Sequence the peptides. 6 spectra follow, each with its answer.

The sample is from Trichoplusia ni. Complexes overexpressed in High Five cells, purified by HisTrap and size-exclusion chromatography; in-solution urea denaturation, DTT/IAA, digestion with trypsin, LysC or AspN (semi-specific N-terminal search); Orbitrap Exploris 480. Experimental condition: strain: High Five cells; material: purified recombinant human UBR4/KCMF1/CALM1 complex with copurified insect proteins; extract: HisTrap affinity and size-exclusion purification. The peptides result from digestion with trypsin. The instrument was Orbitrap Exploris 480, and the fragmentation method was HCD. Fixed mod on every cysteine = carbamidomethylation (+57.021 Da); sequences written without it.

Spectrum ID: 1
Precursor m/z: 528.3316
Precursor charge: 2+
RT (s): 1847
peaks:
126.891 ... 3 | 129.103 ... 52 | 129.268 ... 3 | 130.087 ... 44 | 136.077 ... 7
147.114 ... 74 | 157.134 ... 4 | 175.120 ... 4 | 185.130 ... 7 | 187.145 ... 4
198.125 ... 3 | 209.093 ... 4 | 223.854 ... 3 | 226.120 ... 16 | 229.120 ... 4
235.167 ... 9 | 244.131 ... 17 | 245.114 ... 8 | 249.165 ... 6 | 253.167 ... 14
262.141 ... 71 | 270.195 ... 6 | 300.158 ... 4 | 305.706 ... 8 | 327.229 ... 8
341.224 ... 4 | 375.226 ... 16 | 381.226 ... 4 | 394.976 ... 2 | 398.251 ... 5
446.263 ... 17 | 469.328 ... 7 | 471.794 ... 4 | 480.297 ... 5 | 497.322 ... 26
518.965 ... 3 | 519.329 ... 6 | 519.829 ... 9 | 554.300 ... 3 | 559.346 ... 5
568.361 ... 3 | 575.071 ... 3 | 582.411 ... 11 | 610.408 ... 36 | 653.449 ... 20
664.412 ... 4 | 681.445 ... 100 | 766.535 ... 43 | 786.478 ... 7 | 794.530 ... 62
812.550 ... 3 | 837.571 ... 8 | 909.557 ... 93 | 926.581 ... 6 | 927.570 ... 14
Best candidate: IRQVLALDK - 99%
Calculated monoisotopic mass: 1054.6499 Da
Precursor neutral mass: 1054.649 Da
Fragment matches:
129.103: y1-18
130.087: y1-17
147.114: y1
157.134: internal LA-28
185.130: internal LA
229.120: internal LD
244.131: y2-18
245.114: y2-17
249.165: b4^2
253.167: b2-17
262.141: y2
270.195: b2
300.158: internal ALD
305.706: b5^2
341.224: b6^2
375.226: y3
381.226: b3-17
398.251: b3
446.263: y4
469.328: a4
471.794: y8^2
480.297: b4-17
497.322: b4
519.329: precursor-18^2
559.346: y5
582.411: a5
610.408: b5
653.449: a6
664.412: b6-17
681.445: b6
766.535: a7
786.478: y7
794.530: b7
909.557: b8

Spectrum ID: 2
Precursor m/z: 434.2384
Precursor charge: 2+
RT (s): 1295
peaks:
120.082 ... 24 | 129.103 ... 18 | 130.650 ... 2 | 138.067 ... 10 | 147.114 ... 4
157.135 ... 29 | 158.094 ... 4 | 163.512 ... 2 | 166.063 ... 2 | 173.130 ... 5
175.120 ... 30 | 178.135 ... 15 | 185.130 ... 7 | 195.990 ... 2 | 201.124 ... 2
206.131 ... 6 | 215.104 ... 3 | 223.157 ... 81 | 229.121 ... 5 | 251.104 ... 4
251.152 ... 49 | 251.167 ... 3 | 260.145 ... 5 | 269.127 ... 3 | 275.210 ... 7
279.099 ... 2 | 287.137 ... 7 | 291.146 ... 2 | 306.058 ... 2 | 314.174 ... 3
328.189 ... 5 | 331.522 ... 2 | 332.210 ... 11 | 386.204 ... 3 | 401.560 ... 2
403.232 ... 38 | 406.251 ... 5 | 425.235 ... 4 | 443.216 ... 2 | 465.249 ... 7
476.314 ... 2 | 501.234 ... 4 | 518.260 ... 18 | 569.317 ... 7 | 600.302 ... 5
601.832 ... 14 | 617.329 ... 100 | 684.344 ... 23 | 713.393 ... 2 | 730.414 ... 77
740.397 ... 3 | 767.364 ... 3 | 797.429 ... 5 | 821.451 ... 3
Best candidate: HLVDVER - 99%
Calculated monoisotopic mass: 866.4610 Da
Precursor neutral mass: 866.462 Da
Fragment matches:
158.094: y1-17
175.120: y1
201.124: internal VE-28
215.104: internal VD
223.157: a2
229.121: internal VE
251.152: b2
287.137: y2-17
314.174: internal VDV
328.189: internal LVD
332.210: b3-18
386.204: y3-17
403.232: y3
425.235: precursor-18^2
443.216: internal VDVE
465.249: b4
501.234: y4-17
518.260: y4
600.302: y5-17
617.329: y5
713.393: y6-17
730.414: y6

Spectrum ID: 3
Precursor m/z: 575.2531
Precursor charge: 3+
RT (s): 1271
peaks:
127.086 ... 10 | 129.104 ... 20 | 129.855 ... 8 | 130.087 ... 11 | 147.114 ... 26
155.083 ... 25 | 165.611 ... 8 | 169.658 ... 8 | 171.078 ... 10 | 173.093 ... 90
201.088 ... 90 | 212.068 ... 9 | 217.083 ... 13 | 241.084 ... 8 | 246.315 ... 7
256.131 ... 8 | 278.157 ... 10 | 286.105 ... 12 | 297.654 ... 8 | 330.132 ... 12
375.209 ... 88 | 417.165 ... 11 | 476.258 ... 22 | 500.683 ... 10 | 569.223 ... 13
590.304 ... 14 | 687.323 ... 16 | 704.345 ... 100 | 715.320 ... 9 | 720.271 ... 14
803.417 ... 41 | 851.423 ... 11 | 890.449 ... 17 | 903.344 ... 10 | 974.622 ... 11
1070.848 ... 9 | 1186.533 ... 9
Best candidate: AEESSTDNSVNNTPMK - 99%
Calculated monoisotopic mass: 1722.7367 Da
Precursor neutral mass: 1722.737 Da
Fragment matches:
129.104: y1-18
130.087: y1-17
147.114: y1
173.093: a2
201.088: b2
217.083: internal ES
278.157: y2
330.132: b3
375.209: y3
417.165: b4
476.258: y4
590.304: y5
687.323: y6-17
704.345: y6
720.271: b7
803.417: y7
890.449: y8
903.344: b9-18

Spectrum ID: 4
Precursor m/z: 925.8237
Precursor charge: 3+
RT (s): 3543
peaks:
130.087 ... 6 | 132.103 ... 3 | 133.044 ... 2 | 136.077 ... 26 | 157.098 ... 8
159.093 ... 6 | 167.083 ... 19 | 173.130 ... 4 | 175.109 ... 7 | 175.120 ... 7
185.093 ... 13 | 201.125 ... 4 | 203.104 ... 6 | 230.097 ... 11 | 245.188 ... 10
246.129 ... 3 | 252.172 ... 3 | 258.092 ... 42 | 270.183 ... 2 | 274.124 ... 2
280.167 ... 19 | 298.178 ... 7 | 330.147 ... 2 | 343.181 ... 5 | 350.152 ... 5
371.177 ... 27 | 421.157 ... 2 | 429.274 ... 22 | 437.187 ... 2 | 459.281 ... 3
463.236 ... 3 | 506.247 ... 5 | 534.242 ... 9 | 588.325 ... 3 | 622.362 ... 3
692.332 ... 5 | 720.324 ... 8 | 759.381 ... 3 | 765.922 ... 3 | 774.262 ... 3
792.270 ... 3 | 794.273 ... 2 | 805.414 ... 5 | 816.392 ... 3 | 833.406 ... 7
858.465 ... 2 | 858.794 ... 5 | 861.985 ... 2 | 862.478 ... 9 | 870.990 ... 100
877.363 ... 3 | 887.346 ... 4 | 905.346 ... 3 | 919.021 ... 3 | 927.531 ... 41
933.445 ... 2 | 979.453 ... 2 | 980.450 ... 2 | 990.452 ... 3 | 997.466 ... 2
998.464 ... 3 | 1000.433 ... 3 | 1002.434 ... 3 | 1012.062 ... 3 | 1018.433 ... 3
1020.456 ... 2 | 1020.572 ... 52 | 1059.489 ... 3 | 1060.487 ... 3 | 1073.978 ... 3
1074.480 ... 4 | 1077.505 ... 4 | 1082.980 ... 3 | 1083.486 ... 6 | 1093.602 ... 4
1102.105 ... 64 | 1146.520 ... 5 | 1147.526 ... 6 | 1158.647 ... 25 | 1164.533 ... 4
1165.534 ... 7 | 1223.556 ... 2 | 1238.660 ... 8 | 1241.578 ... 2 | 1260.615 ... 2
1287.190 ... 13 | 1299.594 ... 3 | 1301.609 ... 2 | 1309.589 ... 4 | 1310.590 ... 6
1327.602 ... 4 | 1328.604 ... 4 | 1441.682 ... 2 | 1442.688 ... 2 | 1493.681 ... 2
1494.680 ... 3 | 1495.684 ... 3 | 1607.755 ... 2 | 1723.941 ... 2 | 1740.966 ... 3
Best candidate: TTPCIYWLPLSAETIAIKEEQRR - 99%
Calculated monoisotopic mass: 2774.4425 Da
Precursor neutral mass: 2774.449 Da
Fragment matches:
133.044: immonium C(cam)
136.077: immonium Y
159.093: immonium W
173.130: internal LS-28
175.109: a2
175.120: y1
185.093: b2-18
201.125: internal LS
203.104: b2
230.097: internal PC-28
246.129: internal CI-28
258.092: internal PC
274.124: internal CI
280.167: internal PLS-18
298.178: internal PLS
350.152: internal YW
371.177: internal PCI
437.187: internal CIY
459.281: y3
463.236: internal IYW
534.242: internal PCIY
588.325: y4
622.362: y10^2
720.324: internal PCIYW
765.922: y13^2
833.406: internal PCIYWL
858.465: y21^3
858.794: y21^3 13C
861.985: y15-18^2
862.478: y15-17^2
870.990: y15^2
919.021: y16-17^2
927.531: y16^2
1012.062: y17-17^2
1020.572: y17^2
1102.105: y18^2
1158.647: y19^2
1238.660: y20^2
1287.190: y21^2
1723.941: y15-17
1740.966: y15

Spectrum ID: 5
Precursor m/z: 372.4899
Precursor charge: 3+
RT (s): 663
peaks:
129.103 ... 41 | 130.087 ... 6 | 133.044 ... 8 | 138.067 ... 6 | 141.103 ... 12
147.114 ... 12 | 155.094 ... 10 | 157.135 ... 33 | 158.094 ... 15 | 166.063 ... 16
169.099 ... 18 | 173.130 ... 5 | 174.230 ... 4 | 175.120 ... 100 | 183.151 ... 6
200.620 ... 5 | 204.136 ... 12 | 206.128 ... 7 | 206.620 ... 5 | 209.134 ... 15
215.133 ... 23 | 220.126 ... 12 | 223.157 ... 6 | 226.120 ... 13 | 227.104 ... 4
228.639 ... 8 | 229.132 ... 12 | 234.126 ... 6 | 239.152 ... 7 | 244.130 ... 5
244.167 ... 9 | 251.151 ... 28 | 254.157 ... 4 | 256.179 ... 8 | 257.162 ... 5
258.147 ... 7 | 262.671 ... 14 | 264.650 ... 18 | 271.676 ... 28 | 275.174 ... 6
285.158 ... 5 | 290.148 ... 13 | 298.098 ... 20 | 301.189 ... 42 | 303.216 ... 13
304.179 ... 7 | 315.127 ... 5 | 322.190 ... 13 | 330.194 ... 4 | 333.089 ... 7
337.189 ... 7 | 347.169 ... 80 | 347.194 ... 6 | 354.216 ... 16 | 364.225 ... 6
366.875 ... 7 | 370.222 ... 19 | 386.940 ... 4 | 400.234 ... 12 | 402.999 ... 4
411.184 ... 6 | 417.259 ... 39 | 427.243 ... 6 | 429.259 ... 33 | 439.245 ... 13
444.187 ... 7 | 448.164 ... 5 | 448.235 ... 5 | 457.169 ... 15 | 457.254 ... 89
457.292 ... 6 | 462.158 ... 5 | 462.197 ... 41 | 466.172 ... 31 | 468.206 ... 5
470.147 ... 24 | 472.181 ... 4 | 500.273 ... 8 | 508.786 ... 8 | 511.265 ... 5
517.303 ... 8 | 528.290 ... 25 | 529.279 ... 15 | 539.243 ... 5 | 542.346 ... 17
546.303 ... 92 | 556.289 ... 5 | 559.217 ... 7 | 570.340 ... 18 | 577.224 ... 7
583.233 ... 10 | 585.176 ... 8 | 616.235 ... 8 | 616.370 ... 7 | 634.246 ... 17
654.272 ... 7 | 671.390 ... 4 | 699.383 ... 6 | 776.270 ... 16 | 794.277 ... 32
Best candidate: AIHCGDDGDR - 99%
Calculated monoisotopic mass: 1114.4462 Da
Precursor neutral mass: 1114.448 Da
Fragment matches:
133.044: immonium C(cam)
157.135: a2
158.094: y1-17
175.120: y1
290.148: y2
304.179: b3-18
322.190: b3
333.089: internal CGD
347.169: y3
411.184: internal IHC
444.187: y4-18
457.169: y8-18^2
462.197: y4
466.172: y8^2
468.206: internal IHCG
470.147: internal HCGD
539.243: b5
559.217: y5-18
577.224: y5
616.235: y6-18
634.246: y6
654.272: b6
776.270: y7-18
794.277: y7

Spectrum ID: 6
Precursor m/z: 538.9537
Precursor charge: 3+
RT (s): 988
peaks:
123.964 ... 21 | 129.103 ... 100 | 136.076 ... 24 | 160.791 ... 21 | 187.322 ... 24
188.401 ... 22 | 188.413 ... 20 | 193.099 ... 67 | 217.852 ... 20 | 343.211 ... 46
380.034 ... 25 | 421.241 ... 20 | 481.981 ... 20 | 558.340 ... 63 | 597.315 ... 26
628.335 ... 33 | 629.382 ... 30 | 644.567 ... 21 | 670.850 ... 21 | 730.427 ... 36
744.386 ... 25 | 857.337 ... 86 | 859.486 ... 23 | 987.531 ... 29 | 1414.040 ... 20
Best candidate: KQEELEQTASKPAR - 90%
Calculated monoisotopic mass: 1613.8373 Da
Precursor neutral mass: 1613.839 Da
Fragment matches:
343.211: y3
558.340: y5
628.335: b5
629.382: y6
670.850: y12-18^2
730.427: y7
987.531: y9